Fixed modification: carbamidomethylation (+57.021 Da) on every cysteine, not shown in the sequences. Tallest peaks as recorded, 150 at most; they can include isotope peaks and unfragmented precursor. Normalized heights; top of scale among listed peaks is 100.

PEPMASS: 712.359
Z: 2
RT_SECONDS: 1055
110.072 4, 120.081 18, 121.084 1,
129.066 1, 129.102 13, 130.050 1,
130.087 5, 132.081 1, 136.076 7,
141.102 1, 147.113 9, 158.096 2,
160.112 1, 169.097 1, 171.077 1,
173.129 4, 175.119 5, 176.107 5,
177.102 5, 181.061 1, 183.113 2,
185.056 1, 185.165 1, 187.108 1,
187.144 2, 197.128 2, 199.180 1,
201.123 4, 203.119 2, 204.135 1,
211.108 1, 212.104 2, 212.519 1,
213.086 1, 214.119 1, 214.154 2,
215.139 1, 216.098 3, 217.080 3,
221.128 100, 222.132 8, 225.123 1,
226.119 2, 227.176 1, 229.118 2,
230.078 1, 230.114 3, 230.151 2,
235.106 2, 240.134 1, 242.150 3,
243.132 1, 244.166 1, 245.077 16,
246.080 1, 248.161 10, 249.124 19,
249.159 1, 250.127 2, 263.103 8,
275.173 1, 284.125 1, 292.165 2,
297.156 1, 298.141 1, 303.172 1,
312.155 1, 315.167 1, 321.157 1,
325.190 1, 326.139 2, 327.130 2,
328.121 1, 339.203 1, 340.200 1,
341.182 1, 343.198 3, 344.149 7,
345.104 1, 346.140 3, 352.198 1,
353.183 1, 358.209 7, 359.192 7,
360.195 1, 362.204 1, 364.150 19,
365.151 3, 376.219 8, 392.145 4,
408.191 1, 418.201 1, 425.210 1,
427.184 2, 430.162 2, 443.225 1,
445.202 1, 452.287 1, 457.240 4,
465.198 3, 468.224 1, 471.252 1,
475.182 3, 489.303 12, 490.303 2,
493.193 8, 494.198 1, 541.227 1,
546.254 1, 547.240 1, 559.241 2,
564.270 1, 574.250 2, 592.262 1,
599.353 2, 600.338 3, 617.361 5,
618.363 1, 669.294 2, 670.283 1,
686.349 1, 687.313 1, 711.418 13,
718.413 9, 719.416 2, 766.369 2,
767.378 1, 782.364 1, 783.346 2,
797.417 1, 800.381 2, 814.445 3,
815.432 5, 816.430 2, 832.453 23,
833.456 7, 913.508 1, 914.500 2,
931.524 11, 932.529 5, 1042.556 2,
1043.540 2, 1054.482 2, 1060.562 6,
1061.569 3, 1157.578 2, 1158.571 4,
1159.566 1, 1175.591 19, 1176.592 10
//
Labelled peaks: 221.128 a2; 832.453 y7; 1175.591 y10; 364.150 b3; 249.124 b2; 120.081 immonium F; 245.077 int DE; 129.102 y1-H2O; 489.303 y4; 931.524 y8; 1176.592 y10 isotope; 248.161 y2; 147.113 y1; 718.413 y6; 376.219 y3; 493.193 b4; 222.132 a2 isotope; 263.103 int FD; 833.456 y7 isotope; 358.209 y3-H2O; 359.192 y3-NH3; 1060.562 y9; 130.087 y1-NH3; 815.432 y7-NH3; 932.529 y8 isotope; 617.361 y5; 392.145 int FDE; 1158.571 y10-NH3; 457.240 int NTQL; 201.123 int EV-CO; 242.150 int QL; 230.114 int TQ; 346.140 b3-H2O; 475.182 b4-H2O; 814.445 y7-H2O; 600.338 y5-NH3; 217.080 int DE-CO; 216.098 int NT; 365.151 b3 isotope; 343.198 int TQL; 1061.569 y9 isotope; 465.198 a4; 1157.578 y10-H2O; 230.151 y2-H2O; 914.500 y8-NH3; 212.104 int TQ-H2O; 214.154 int QL-CO; 235.106 int FD-CO; 490.303 y4 isotope; 719.416 y6 isotope; 250.127 b2 isotope; 1042.556 y9-H2O; 229.118 int EV; 599.353 y5-H2O; 574.250 b5-H2O; 816.430 y7-NH3 isotope; 1043.540 y9-NH3; 1159.566 y10-NH3 isotope; 913.508 y8-H2O; 618.363 y5 isotope; 121.084 immonium F isotope; 564.270 a5; 592.262 b5; 494.198 b4 isotope; 315.167 int VNT; 214.119 int VN; 211.108 int EV-H2O; 443.225 int VNTQ; 246.080 int DE isotope; 360.195 y3-NH3 isotope; 297.156 int VNT-H2O; 325.190 int TQL-H2O
Proposed peptides:
- TFDEVNTQLQTK (prob. 99%)
Elemental formula: C61H98N16O23 | Monoisotopic mass: 1422.6991 Da | Explained intensity: 77% | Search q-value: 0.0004 | Neutral mass: 1422.703 Da | Stretches of unproven order: T1-F2

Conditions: For digestion, trypsin was used. Mass spectrometer: Q Exactive.